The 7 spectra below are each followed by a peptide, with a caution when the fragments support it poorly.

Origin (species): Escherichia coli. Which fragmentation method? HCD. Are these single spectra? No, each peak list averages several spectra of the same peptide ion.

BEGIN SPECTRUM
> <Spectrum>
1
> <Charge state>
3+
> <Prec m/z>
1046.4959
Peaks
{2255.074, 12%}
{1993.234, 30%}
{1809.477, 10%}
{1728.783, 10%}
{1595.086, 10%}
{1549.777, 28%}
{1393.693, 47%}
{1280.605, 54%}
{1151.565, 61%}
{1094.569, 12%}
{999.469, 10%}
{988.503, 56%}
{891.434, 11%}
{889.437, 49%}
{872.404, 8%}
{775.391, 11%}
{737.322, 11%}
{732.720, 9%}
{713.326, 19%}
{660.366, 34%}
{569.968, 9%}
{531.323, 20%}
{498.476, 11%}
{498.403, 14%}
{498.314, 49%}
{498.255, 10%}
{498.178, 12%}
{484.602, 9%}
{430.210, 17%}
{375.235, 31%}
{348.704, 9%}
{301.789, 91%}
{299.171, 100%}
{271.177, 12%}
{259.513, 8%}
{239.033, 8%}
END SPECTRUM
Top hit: ANIM(ox)PGEPGFAADDSVGVLEYVNDEGVTVR - 70%; else ANIMPGEP(ox)GFAADDSVGVLEYVNDEGVTVR - 20%
Too few site-determining ions to place the modification firmly.
Taxon: Escherichia coli
Peaks accounted for (top candidate): a3 271.177 | b3 299.171 | y3 375.235 | y5 531.323 | y6 660.366 | y7 775.391 | y8-NH3 872.404 | y8 889.437 | y9 988.503 | y10 1151.565 | y11 1280.605 | y12 1393.693 | y14 1549.777 | y21 2255.074

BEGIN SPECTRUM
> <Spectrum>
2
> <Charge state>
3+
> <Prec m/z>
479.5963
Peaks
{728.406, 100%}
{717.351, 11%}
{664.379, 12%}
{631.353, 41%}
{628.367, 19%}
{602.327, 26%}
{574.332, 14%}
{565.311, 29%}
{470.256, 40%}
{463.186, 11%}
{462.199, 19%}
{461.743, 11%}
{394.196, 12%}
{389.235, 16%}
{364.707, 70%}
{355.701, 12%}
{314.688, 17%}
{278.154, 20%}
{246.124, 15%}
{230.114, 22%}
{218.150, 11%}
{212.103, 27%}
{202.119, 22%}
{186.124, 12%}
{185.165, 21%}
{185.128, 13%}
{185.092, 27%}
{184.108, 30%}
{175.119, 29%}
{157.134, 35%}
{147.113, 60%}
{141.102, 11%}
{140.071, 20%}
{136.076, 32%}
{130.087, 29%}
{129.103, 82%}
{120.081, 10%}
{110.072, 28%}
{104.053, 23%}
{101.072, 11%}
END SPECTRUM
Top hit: ALEHEKTPELAAK - 90%
Molecular formula: C63H105N17O21 | Bonds covered: 4 of 12 | Taxon: Escherichia coli
Peaks accounted for: Imm-H 110.072 | y1-H2O 129.103 | y1-NH3 130.087 | y1 147.113 | a2 157.134 | b2 185.128 | y2 218.150 | y6 2+ 314.688 | y6 628.367

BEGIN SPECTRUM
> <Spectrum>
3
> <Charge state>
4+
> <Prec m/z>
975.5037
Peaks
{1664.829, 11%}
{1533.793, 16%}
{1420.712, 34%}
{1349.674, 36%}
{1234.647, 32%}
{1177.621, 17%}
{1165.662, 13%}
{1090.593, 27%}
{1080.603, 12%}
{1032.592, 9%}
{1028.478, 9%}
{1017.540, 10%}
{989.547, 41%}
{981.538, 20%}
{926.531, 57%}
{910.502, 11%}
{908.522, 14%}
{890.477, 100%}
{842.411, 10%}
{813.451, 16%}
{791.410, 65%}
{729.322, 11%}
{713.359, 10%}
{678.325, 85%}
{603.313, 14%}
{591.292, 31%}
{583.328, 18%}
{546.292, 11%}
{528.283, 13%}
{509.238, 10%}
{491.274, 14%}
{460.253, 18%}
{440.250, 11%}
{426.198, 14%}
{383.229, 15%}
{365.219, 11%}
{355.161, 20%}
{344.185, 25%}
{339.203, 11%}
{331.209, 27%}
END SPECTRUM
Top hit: ALPTYGPLLPAAVTSANPQEATAMLADGSTVVLSMEGVR - 99%
Molecular formula: C170H280N44O56S2 | Bonds covered: 20 of 38
Peaks accounted for: y3 331.209 | PAAV internal 339.203 | PQE internal 355.161 | b4-H2O 365.219 | b4 383.229 | PQEA internal 426.198 | PAAVT internal 440.250 | y4 460.253 | b5-H2O 528.283 | b5 546.292 | y5 591.292 | b6 603.313 | y6 678.325 | y7 791.410 | b8 813.451 | y8 890.477 | b9-H2O 908.522 | b9 926.531 | y9 989.547 | y10 1090.593 | b12 1165.662 | y11 1177.621 | y12 1234.647 | y13 1349.674 | y14 1420.712 | y15 1533.793 | y16 1664.829

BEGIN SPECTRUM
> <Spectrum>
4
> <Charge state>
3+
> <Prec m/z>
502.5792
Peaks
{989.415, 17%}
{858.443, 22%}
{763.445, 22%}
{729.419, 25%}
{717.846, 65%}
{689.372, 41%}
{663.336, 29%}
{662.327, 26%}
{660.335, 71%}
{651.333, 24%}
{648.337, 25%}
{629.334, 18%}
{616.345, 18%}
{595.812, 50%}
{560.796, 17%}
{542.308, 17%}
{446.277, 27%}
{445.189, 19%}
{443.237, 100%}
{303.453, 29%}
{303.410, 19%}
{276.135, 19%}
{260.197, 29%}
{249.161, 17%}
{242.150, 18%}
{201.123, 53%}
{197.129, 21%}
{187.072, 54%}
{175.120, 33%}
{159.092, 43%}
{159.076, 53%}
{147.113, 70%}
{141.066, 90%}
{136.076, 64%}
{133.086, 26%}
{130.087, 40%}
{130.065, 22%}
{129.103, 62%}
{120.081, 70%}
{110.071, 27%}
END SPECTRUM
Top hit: ADEATRDVSDWLK - 99%
Molecular formula: C64H100N18O24 | Bonds covered: 7 of 12
Peaks accounted for: y1-H2O 129.103 | y1-NH3 130.087 | y1 147.113 | a2 159.076 | Imm-W 159.092 | b2 187.072 | y2 260.197 | y3 446.277 | y10 2+ 595.812 | y5 648.337 | y11-H2O 2+ 651.333 | y11 2+ 660.335 | y12 2+ 717.846

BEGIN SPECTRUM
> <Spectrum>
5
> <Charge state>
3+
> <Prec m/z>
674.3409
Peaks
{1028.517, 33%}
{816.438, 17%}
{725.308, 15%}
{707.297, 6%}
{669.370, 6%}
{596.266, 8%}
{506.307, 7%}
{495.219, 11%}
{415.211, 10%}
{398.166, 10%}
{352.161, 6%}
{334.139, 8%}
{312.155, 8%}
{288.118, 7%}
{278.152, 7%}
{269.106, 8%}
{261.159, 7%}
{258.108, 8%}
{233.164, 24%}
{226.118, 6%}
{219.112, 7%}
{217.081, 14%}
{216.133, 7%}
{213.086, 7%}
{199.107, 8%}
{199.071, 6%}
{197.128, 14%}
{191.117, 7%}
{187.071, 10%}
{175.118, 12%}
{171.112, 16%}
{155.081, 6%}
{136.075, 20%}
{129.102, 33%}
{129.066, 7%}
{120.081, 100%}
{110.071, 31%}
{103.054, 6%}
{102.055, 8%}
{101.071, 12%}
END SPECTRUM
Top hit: AIDMLIEKETVEAYHMK - 60%
Peaks accounted for: Imm-E 102.055 | Imm-H 110.071 | y1-H2O 129.102 | Imm-Y 136.075 | y2 278.152 | y3 415.211

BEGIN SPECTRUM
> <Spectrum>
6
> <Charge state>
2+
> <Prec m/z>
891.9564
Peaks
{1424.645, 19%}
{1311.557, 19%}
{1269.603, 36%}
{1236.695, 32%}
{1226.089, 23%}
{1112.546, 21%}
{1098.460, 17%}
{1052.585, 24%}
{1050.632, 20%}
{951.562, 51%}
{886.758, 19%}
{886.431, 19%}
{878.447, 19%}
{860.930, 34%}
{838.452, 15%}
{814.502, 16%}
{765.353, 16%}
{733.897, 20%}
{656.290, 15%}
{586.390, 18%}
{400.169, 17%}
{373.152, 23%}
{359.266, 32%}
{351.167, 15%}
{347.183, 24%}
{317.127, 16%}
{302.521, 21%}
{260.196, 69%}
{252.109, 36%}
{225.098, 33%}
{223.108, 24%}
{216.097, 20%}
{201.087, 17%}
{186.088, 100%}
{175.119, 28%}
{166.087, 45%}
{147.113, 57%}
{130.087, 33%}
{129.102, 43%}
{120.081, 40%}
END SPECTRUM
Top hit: ANMTEGEVHEVNIVLK - 99%
Molecular formula: C76H127N21O26S | Bonds covered: 12 of 15 | Taxon: Escherichia coli
Peaks accounted for: y1-H2O 129.102 | y1-NH3 130.087 | y1 147.113 | b2 186.088 | y2 260.196 | b3 317.127 | y3 359.266 | b4-H2O 400.169 | y5 586.390 | b12 2+ 656.290 | y13 2+ 733.897 | y7 814.502 | y8 951.562 | y9 1050.632 | b10 1098.460 | y11 1236.695 | b12 1311.557 | b13 1424.645

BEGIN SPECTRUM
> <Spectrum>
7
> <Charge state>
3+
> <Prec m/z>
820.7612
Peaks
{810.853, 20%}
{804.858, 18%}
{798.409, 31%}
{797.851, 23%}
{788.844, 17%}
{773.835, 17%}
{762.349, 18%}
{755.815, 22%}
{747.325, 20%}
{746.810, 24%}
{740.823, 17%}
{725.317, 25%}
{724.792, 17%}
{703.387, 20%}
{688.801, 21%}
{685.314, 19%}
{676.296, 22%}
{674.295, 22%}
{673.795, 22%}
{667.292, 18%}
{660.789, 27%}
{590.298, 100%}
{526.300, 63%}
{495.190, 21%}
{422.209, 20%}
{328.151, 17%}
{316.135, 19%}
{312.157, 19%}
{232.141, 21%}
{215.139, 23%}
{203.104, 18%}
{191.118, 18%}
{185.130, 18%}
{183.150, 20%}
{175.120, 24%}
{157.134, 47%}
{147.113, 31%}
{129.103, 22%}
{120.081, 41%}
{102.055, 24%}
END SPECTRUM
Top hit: AFPETAATGGIIESELVAIPAM(ox)QK - 60%
Peaks accounted for: Imm-E 102.055 | Imm-F 120.081 | y1-H2O 129.103 | y1 147.113 | a2 191.118 | PAM(ox) internal 316.135 | PET internal 328.151 | y3 422.209 | y5-CH4SO 526.300 | y5 590.298 | y6 703.387